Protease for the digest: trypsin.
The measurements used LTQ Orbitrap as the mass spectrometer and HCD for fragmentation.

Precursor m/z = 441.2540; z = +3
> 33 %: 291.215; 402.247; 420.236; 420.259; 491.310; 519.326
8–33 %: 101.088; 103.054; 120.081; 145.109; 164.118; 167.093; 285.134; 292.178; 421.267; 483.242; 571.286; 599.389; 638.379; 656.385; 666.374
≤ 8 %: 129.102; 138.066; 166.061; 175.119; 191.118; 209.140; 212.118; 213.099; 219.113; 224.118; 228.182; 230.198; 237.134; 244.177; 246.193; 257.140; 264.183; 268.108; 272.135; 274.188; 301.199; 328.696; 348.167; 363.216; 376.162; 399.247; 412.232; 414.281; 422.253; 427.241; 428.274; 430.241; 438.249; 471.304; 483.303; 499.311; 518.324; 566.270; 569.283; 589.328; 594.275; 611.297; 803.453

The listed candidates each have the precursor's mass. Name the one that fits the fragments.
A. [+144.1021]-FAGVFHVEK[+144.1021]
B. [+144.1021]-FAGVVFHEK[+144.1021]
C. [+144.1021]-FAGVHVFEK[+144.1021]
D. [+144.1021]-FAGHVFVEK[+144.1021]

Selected: A, [+144.1021]-FAGVFHVEK[+144.1021].

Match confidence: 99%
Matched peaks: 120.08 [immonium F], 145.11 [cleaved tag], 209.14 [HV-CO internal], 237.13 [HV internal], 257.14 [FH-CO internal], 264.18 [a1], 274.19 [y1-NH3], 285.13 [FH internal], 291.22 [y1], 292.18 [b1], 328.70 [y4^2+], 363.22 [b2], 402.25 [y2-H2O], 420.24 [b3], 420.26 [y2], 519.33 [y3], 638.38 [y4-H2O], 656.39 [y4], 666.37 [b5], 803.45 [y5]